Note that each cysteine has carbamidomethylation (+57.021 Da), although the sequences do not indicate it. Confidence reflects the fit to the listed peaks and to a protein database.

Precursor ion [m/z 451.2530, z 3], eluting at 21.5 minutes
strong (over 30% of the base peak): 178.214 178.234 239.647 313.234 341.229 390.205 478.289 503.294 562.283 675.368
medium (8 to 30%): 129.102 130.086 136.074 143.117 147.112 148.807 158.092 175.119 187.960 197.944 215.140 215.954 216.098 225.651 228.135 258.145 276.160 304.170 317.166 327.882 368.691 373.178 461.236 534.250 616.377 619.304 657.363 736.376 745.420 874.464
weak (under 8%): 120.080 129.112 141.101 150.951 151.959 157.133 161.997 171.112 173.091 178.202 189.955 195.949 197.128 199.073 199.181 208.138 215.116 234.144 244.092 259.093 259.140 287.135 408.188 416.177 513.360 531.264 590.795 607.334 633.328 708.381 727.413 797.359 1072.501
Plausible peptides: {"RAIHEEIINTR": "very high, 99%"}
Mods: none | Formula: C57H98N20O18 | Theoretical neutral mass: 1350.7368 Da | Precursor mass error: +0.3 ppm | Backbone bonds with an ion: 7 of 10 | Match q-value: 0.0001 | Order taken from the database: R1-I3, N9-T10
Explained peaks: 129.112 = a1 | 158.092 = y1-NH3 | 175.119 = y1 | 239.647 = b4(2+) | 259.140 = y2-NH3 | 304.170 = b5(2+) | 313.234 = a3 | 341.229 = b3 | 368.691 = b6(2+) | 390.205 = y3 | 478.289 = b4 | 503.294 = y4 | 607.334 = b5 | 616.377 = y5 | 708.381 = a6 | 727.413 = y6-H2O | 736.376 = b6 | 745.420 = y6 | 874.464 = y7

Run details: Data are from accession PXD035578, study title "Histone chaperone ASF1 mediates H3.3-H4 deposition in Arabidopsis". Material from Arabidopsis thaliana was analysed. Conditions of this sample: strain: Col-0; method: IP-MS, 140 min gradient, Orbitrap. Protease: trypsin. The spectra were recorded with HCD fragmentation.